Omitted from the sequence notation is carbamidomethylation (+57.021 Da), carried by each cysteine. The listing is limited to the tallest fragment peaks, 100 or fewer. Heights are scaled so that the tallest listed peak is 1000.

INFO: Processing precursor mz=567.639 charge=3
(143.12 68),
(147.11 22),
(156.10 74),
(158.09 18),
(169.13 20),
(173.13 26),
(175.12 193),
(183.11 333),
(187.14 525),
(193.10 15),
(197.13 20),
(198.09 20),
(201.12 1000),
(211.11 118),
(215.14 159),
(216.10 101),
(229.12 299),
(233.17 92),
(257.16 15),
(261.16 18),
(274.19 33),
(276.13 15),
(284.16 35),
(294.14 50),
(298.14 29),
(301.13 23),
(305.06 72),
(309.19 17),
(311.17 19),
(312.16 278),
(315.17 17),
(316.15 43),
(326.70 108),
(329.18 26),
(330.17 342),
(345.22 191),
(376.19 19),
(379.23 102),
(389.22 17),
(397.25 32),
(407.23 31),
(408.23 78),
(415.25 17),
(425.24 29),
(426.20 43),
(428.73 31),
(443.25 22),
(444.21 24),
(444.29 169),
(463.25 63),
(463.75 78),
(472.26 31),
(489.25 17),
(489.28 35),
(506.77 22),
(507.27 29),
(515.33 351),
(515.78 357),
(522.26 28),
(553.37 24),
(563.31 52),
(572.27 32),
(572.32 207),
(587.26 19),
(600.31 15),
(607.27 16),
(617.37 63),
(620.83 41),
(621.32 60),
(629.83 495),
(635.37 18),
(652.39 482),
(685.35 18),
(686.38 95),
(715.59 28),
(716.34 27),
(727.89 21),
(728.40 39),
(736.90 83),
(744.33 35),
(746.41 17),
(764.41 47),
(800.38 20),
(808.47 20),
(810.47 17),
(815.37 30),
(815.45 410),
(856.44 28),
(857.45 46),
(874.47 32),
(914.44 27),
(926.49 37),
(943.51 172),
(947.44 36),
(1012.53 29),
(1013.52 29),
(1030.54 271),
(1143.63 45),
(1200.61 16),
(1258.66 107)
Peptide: EVTLDLSQYHAVAVR 99%
Chemical formula: C75H121N21O24
Share of listed intensity explained: 79%
Bond coverage: 13 of 14
Species: Mus musculus
Neutral mass: 1699.895 Da
Stretches of unproven order: E1-V2
Interpreted peaks: 201.12 -> a2, 187.14 -> int TL-CO, 629.83 -> y11²⁺, 652.39 -> y6, 815.45 -> y7, 515.78 -> y9²⁺, 515.33 -> y5, 330.17 -> b3, 229.12 -> b2, 312.16 -> b3-H2O, 1030.54 -> y9, 572.32 -> y10²⁺, 175.12 -> y1, 345.22 -> y3, 943.51 -> y8, 444.29 -> y4, 215.14 -> int TL, 211.11 -> b2-H2O, 326.70 -> y6²⁺, 1258.66 -> y11, 216.10 -> int SQ, 686.38 -> y12²⁺, 736.90 -> y13²⁺, 463.75 -> y8-NH3²⁺, 408.23 -> y7²⁺, 621.32 -> y11-NH3²⁺, 563.31 -> y10-H2O²⁺, 1143.63 -> y10, 316.15 -> int DLS, 620.83 -> y11-H2O²⁺, 926.49 -> y8-NH3, 274.19 -> y2, 472.26 -> y8²⁺, 425.24 -> b4-H2O, 1012.53 -> y9-H2O, 507.27 -> y9-NH3²⁺, 1013.52 -> y9-NH3, 298.14 -> int DLS-H2O, 329.18 -> int LSQ, 444.21 -> int DLSQ, 301.13 -> int YH, 443.25 -> b4, 506.77 -> y9-H2O²⁺, 727.89 -> y13-H2O²⁺, 197.13 -> int TL-H2O, 198.09 -> int SQ-H2O, 311.17 -> int LSQ-H2O, 635.37 -> y6-NH3, 158.09 -> y1-NH3, 415.25 -> a4, 257.16 -> y2-NH3
Apparently also in the isolation window: LFQEPLM(+15.99)LK [z=2] - 147.11 -> y1, 261.16 -> b2, 389.22 -> b3, 407.23 -> y3, 617.37 -> y5, 728.40 -> b6, 746.41 -> y6, 874.47 -> y7

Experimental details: Species sampled: Mus musculus. The sample: material: cerebrospinal fluid. The peptides come from proteins digested with trypsin. Fragmentation: HCD; instrument: Q Exactive HF.